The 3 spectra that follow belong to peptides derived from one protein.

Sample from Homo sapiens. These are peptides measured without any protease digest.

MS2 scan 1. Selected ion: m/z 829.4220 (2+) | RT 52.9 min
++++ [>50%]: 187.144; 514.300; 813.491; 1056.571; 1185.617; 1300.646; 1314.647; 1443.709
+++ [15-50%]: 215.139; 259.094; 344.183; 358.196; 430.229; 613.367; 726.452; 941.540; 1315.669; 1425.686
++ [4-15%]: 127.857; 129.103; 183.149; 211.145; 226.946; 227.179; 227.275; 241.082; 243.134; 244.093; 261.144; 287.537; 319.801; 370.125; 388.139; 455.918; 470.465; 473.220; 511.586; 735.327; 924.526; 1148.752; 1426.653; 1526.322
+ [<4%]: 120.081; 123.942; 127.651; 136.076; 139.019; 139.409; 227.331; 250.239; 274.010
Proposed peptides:
1. TLEEEDQSIVRPLE (secure)
What each peak is: int PL-CO (183.149), a2 (187.144), int PL (211.145), b2 (215.139), int EE-H2O (241.082), y2-H2O (243.134), int DQ (244.093), int EE (259.094), y2 (261.144), b3 (344.183), y3 (358.196), int EEE-H2O (370.125), int EEE (388.139), b4 (473.220), y4 (514.300), y5 (613.367), y6 (726.452), y7 (813.491), y8-NH3 (924.526), y8 (941.540), y9 (1056.571), y10 (1185.617), b11 (1300.646), y11 (1314.647), y12-H2O (1425.686), y12-NH3 (1426.653), y12 (1443.709)

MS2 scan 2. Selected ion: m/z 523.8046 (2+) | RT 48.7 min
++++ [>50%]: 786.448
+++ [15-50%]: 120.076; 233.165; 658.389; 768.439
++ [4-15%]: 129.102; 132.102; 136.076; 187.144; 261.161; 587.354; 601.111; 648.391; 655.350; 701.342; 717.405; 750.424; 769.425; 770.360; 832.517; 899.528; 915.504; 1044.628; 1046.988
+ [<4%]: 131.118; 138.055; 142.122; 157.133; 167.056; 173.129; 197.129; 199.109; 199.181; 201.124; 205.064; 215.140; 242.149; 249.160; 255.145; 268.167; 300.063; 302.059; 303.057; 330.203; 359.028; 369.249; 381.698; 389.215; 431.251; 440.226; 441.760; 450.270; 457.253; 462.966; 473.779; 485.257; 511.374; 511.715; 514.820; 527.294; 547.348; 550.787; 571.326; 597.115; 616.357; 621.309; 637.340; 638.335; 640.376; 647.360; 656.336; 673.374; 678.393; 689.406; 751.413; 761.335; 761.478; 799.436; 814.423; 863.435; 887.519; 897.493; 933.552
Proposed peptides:
1. FLQARTPTL (secure)
What each peak is: y1 (132.102), int TP (199.109), y2-H2O (215.140), a2 (233.165), int LQ (242.149), b2 (261.161), y3 (330.203), b3 (389.215), y4 (431.251), y8-NH3++ (441.760), y8++ (450.270), int QART (457.253), y5 (587.354), b5 (616.357), y6-H2O (640.376), y6 (658.389), a6 (689.406), b6 (717.405), y7-H2O (768.439), y7-NH3 (769.425), y7 (786.448), b8-H2O (897.493), y8 (899.528), b8 (915.504)

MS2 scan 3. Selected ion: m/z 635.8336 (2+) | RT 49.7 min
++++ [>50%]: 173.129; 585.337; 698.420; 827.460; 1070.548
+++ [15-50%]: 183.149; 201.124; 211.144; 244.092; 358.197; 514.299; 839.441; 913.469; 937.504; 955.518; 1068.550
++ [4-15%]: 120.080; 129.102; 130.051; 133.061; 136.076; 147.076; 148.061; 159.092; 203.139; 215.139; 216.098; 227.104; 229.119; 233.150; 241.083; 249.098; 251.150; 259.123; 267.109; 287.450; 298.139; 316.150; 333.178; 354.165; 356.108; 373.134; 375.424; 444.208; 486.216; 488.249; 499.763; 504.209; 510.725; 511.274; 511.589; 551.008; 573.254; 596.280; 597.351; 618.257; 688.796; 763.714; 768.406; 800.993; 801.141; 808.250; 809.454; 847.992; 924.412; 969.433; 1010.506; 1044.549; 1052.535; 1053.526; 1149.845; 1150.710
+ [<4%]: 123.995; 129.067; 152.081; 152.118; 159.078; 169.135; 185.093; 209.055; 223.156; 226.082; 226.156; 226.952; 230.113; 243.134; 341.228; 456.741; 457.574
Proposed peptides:
1. SLDQEIARPLE (secure)
What each peak is: y1-H2O (130.051), y1 (148.061), a2 (173.129), int PL-CO (183.149), b2 (201.124), int PL (211.144), int DQ-CO (216.098), int LD (229.119), y2-H2O (243.134), int DQ (244.092), b3-H2O (298.139), b3 (316.150), int IAR (341.228), y3 (358.197), int DQE (373.134), b4 (444.208), int LDQE (486.216), y4 (514.299), b5 (573.254), y5 (585.337), y6 (698.420), y7-H2O (809.454), y7 (827.460), b8 (913.469), y8-H2O (937.504), y8 (955.518), y9-H2O (1052.535), y9-NH3 (1053.526), y9 (1070.548)

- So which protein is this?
  Nestin (NES, P48681).